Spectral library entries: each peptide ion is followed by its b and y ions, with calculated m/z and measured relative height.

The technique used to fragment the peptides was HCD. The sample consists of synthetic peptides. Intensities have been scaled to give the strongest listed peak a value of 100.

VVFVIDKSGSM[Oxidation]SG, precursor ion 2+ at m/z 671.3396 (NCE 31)
- [163.071,8.0] [y(2)]
- [199.144,82.0] [b(2)]
- [310.107,5.0] [y(3)]
- [346.213,73.0] [b(3)]
- [445.281,19.0] [b(4)]
- [449.203,3.0] [y(9)^2+]
- [541.192,6.0] [y(6)]
- [572.271,2.0] [y(11)^2+]
- [669.287,16.0] [y(7)]
- [673.392,3.0] [b(6)]
- [784.314,51.0] [y(8)]
- [897.398,100.0] [y(9)]
- [945.540,2.0] [b(9)]
- [996.467,37.0] [y(10)]
- [1143.535,44.0] [y(11)]

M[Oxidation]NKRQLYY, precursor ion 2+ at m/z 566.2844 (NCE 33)
- [182.081,62.8] [y(1)]
- [262.086,11.4] [b(2)]
- [337.674,17.1] [b(5)^2+]
- [345.145,100.0] [y(2)]
- [371.698,20.0] [y(5)^2+]
- [390.181,2.9] [b(3)]
- [394.216,57.1] [b(6)^2+]
- [435.745,11.4] [y(6)^2+]
- [458.229,2.9] [y(3)]
- [475.747,77.1] [b(7)^2+]
- [492.767,14.3] [y(7)^2+]
- [546.282,28.6] [b(4)]
- [674.340,37.1] [b(5)]
- [742.388,40.0] [y(5)]
- [787.424,60.0] [b(6)]
- [870.483,31.4] [y(6)]
- [950.488,17.1] [b(7)]
- [984.526,14.3] [y(7)]

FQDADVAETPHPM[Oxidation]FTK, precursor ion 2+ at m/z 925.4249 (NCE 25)
- [147.113,4.0] [y(1)]
- [248.160,6.0] [y(2)]
- [276.134,41.0] [b(2)]
- [391.161,30.0] [b(3)]
- [395.229,4.0] [y(3)]
- [462.198,17.0] [b(4)]
- [542.264,3.0] [y(4)]
- [577.225,40.0] [b(5)]
- [587.782,2.0] [y(10)^2+]
- [637.316,3.0] [y(11)^2+]
- [639.317,69.0] [y(5)]
- [676.294,33.0] [b(6)]
- [694.829,3.0] [y(12)^2+]
- [730.348,22.0] [y(13)^2+]
- [747.331,14.0] [b(7)]
- [776.376,8.0] [y(6)]
- [787.861,36.0] [y(14)^2+]
- [851.891,29.0] [y(15)^2+]
- [873.429,66.0] [y(7)]
- [876.373,20.0] [b(8)]
- [974.476,57.0] [y(8)]
- [977.421,23.0] [b(9)]
- [1103.519,43.0] [y(9)]
- [1174.556,100.0] [y(10)]
- [1211.533,35.0] [b(11)]
- [1273.625,35.0] [y(11)]
- [1388.651,24.0] [y(12)]
- [1455.621,3.0] [b(13)]
- [1459.689,12.0] [y(13)]
- [1574.716,35.0] [y(14)]
- [1602.689,3.0] [b(14)]
- [1703.737,2.0] [b(15)]

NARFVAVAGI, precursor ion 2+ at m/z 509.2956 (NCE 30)
- [132.102,52.0] [y(1)]
- [189.123,85.0] [y(2)]
- [260.160,33.0] [y(3)]
- [330.185,7.0] [b(6)^2+]
- [342.188,3.0] [b(3)]
- [359.229,4.0] [y(4)]
- [379.719,5.0] [b(7)^2+]
- [415.238,5.0] [b(8)^2+]
- [489.257,3.0] [b(4)]
- [588.325,13.0] [b(5)]
- [659.362,64.0] [b(6)]
- [758.431,100.0] [b(7)]
- [829.468,86.0] [b(8)]
- [886.489,57.0] [b(9)]

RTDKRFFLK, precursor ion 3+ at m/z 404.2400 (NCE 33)
- [147.113,29.0] [y(1)]
- [258.156,4.0] [b(2)]
- [260.197,5.0] [y(2)]
- [329.193,13.0] [b(5)^2+]
- [355.721,2.0] [y(5)^2+]
- [373.183,100.0] [b(3)]
- [402.727,11.0] [b(6)^2+]
- [407.265,1.0] [y(3)]
- [419.769,27.0] [y(6)^2+]
- [476.262,38.0] [b(7)^2+]
- [501.278,3.0] [b(4)]
- [532.804,15.0] [b(8)^2+]
- [554.334,2.0] [y(4)]
- [710.435,10.0] [y(5)]
- [951.516,2.0] [b(7)]

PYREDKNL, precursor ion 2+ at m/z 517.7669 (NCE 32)
- [132.102,10.1] [y(1)]
- [246.145,17.2] [y(2)]
- [261.123,7.1] [b(2)]
- [331.151,4.0] [b(5)^2+]
- [374.240,5.1] [y(3)]
- [395.198,50.5] [b(6)^2+]
- [417.224,8.1] [b(3)]
- [452.220,100.0] [b(7)^2+]
- [546.267,7.1] [b(4)]
- [661.294,47.5] [b(5)]
- [774.410,8.1] [y(6)]
- [789.389,87.9] [b(6)]
- [903.432,13.1] [b(7)]
- [937.474,15.1] [y(7)]

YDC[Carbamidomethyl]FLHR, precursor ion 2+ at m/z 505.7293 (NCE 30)
- [175.119,44.0] [y(1)]
- [279.098,29.0] [b(2)]
- [312.178,52.0] [y(2)]
- [366.684,60.0] [y(5)^2+]
- [424.198,38.0] [y(6)^2+]
- [425.262,54.0] [y(3)]
- [439.128,24.0] [b(3)]
- [572.330,64.0] [y(4)]
- [586.197,4.0] [b(4)]
- [699.281,1.0] [b(5)]
- [732.361,100.0] [y(5)]
- [836.340,4.0] [b(6)]
- [847.388,88.0] [y(6)]

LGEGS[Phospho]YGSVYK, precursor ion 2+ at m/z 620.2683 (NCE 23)
- [147.113,62.0] [y(1)]
- [171.113,88.0] [b(2)]
- [300.155,95.0] [b(3)]
- [310.176,82.0] [y(2)]
- [357.177,21.0] [b(4)]
- [409.245,22.0] [y(3)]
- [496.277,47.0] [y(4)]
- [535.216,73.0] [y(9)^2+]
- [553.298,62.0] [y(5)]
- [563.726,94.0] [y(10)^2+]
- [716.361,59.0] [y(6)]
- [883.360,29.0] [y(7)]
- [940.381,98.0] [y(8)]
- [1069.424,27.0] [y(9)]
- [1126.445,100.0] [y(10)]

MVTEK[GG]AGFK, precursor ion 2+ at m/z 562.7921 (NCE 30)
- [147.113,24.0] [y(1)]
- [231.116,24.0] [b(2)]
- [294.181,4.0] [y(2)]
- [332.164,5.0] [b(3)]
- [351.203,5.0] [y(3)]
- [397.214,3.0] [y(6)^2+]
- [422.240,10.0] [y(4)]
- [447.738,15.0] [y(7)^2+]
- [664.378,23.0] [y(5)]
- [703.344,3.0] [b(5)]
- [793.420,12.0] [y(6)]
- [894.468,100.0] [y(7)]
- [978.471,5.0] [b(8)]
- [993.536,13.0] [y(8)]

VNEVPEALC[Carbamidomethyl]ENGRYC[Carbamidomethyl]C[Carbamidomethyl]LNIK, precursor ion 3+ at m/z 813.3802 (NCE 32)
- [147.113,4.4] [y(1)]
- [214.119,36.7] [b(2)]
- [260.197,3.3] [y(2)]
- [343.161,72.2] [b(3)]
- [374.240,5.6] [y(3)]
- [442.230,5.6] [b(4)]
- [487.324,2.2] [y(4)]
- [647.354,2.2] [y(5)]
- [793.847,3.3] [y(12)^2+]
- [807.385,1.1] [y(6)]
- [850.389,4.4] [y(13)^2+]
- [885.908,11.1] [y(14)^2+]
- [950.429,4.4] [y(15)^2+]
- [998.956,100.0] [y(16)^2+]
- [1048.490,7.8] [y(17)^2+]
- [1113.011,4.4] [y(18)^2+]
- [1170.032,1.1] [y(19)^2+]
- [1183.571,1.1] [y(9)]
- [1297.614,2.2] [y(10)]
- [1426.657,2.2] [y(11)]
- [1586.687,3.3] [y(12)]

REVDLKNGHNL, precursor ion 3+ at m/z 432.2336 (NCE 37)
- [132.102,10.0] [y(1)]
- [246.145,3.0] [y(2)]
- [286.151,8.0] [b(2)]
- [341.685,3.0] [y(6)^2+]
- [383.204,5.0] [y(3)]
- [385.219,10.0] [b(3)]
- [440.225,3.0] [y(4)]
- [456.749,4.0] [b(8)^2+]
- [500.246,100.0] [b(4)]
- [525.278,10.0] [b(9)^2+]
- [554.268,6.0] [y(5)]
- [613.330,7.0] [b(5)]
- [682.363,3.0] [y(6)]
- [741.425,2.0] [b(6)]

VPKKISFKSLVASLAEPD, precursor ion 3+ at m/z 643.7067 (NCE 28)
- [134.045,2.0] [y(1)]
- [197.128,1.0] [b(2)]
- [231.098,100.0] [y(2)]
- [325.223,1.0] [b(3)]
- [360.140,2.0] [y(3)]
- [566.402,2.0] [b(5)]
- [614.395,2.0] [b(11)^2+]
- [649.913,3.0] [b(12)^2+]
- [693.429,4.0] [b(13)^2+]
- [749.971,9.0] [b(14)^2+]
- [785.490,18.0] [b(15)^2+]
- [850.011,57.0] [b(16)^2+]

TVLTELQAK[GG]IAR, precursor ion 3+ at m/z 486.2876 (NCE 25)
- [175.119,4.0] [y(1)]
- [201.123,31.0] [b(2)]
- [246.156,5.0] [y(2)]
- [314.207,2.0] [b(3)]
- [336.711,2.0] [y(5)^2+]
- [359.240,6.0] [y(3)]
- [400.741,2.0] [y(6)^2+]
- [457.283,8.0] [y(7)^2+]
- [521.804,8.0] [y(8)^2+]
- [544.298,1.0] [b(5)]
- [572.328,25.0] [y(9)^2+]
- [601.378,8.0] [y(4)]
- [628.870,100.0] [y(10)^2+]
- [657.382,1.0] [b(6)]
- [672.415,18.0] [y(5)]
- [678.404,3.0] [y(11)^2+]
- [800.474,15.0] [y(6)]
- [913.558,9.0] [y(7)]
- [1042.600,6.0] [y(8)]

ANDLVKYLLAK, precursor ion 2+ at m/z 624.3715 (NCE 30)
- [147.113,47.0] [y(1)]
- [218.150,83.0] [y(2)]
- [331.234,63.0] [y(3)]
- [368.242,1.0] [y(6)^2+]
- [417.776,2.0] [y(7)^2+]
- [444.318,34.0] [y(4)]
- [474.318,10.0] [y(8)^2+]
- [531.832,67.0] [y(9)^2+]
- [588.853,15.0] [y(10)^2+]
- [607.381,100.0] [y(5)]
- [641.362,17.0] [b(6)]
- [735.476,8.0] [y(6)]
- [804.425,7.0] [b(7)]
- [834.545,3.0] [y(7)]
- [917.509,15.0] [b(8)]
- [947.629,1.0] [y(8)]
- [1030.593,13.0] [b(9)]
- [1062.656,14.0] [y(9)]
- [1101.630,7.0] [b(10)]
- [1176.699,2.0] [y(10)]